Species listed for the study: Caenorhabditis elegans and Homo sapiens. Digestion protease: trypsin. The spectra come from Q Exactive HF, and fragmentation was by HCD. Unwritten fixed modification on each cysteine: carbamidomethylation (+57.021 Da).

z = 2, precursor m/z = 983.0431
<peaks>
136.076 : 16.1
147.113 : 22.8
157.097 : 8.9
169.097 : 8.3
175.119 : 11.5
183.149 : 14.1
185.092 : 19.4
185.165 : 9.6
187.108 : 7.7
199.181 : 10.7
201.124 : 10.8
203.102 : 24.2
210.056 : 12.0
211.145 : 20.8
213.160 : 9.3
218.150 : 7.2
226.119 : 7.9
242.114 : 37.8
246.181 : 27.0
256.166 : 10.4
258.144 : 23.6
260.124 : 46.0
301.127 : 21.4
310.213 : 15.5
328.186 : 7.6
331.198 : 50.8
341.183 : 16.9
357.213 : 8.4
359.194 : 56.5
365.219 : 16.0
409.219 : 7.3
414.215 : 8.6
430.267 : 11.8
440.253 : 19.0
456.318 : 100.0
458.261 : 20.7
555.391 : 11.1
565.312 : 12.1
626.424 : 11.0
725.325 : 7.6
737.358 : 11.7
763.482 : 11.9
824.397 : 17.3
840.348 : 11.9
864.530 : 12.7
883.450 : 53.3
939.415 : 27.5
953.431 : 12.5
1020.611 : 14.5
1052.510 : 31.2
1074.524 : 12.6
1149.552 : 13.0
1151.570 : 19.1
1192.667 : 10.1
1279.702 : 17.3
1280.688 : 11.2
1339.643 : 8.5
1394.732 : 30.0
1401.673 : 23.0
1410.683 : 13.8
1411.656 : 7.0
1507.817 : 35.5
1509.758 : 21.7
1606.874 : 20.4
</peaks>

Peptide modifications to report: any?
Modifications to report: none.

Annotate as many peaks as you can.
147.113 y1; 157.097 internal GV; 183.149 internal PI-CO; 185.092 b2-H2O; 185.165 internal VL-CO; 201.124 internal VT; 203.102 b2; 211.145 internal PI; 213.160 internal VL; 242.114 b3-H2O; 246.181 y2; 256.166 internal GVV; 258.144 internal TGV; 260.124 b3; 310.213 internal VPI; 328.186 internal VLD; 331.198 a4; 341.183 b4-H2O; 357.213 internal TGVV; 359.194 b4; 409.219 internal VTHA; 430.267 a5; 440.253 b5-H2O; 456.318 y4; 458.261 b5; 555.391 y5; 626.424 y6; 763.482 y7; 864.530 y8; 1020.611 y10; 1192.667 y12; 1279.702 y13; 1339.643 b14; 1394.732 y14; 1410.683 b15; 1507.817 y15; 1509.758 b16; 1606.874 y16

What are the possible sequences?
TTGVVLDSGDGVTHAVPIVK
Estimated confidence: very high

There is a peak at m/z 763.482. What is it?
The identity of the m/z 763.482 peak is y7: the last 7 residues (HAVPIVK), charge 1+.

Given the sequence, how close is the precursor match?
The m/z calculates to 983.0362, so the error is +7.0 ppm.